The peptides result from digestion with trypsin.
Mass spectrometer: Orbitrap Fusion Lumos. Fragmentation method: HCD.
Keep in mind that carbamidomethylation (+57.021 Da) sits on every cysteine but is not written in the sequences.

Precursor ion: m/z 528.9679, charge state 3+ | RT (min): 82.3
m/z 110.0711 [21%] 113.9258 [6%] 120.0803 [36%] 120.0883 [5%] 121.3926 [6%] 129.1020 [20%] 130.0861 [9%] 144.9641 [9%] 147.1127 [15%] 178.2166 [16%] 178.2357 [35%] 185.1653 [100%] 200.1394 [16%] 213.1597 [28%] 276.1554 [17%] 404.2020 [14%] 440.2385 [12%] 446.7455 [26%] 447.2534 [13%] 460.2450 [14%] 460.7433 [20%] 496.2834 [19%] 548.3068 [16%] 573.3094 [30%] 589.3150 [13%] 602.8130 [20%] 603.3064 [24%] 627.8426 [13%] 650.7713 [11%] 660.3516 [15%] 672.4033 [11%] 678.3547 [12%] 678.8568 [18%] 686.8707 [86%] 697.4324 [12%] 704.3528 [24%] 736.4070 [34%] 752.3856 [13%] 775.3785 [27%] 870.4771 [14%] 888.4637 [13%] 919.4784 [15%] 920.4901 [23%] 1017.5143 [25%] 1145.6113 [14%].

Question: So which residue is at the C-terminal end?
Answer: Lysine, i.e. K.

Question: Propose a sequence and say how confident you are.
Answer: LVNLKELADEALEK (0.99)

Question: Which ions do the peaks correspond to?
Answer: 147.11 [y1+] | 276.16 [y2+] | 589.32 [y5+] | 704.35 [y6+] | 775.38 [y7+] | 888.46 [y8+] | 1017.51 [y9+] | 1145.61 [y10+] | 573.31 [y10++] | 686.87 [y12++] | 736.41 [y13++] | 213.16 [b2+] | 697.43 [b6+] | 129.10 [y1-H2O+] | 130.09 [y1-NH3+] | 678.35 [y12-NH3++] | 185.17 [a2+] | 678.86 [y12-NH3++ M+1]

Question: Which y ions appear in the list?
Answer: y1, y2, y5, y6, y7, y8, y9, y10, y12 and y13.

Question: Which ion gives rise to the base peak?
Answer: The peak at m/z 185.1653 is the ion a2+, which here means the first 2 residues (LV), charge 1+, minus CO.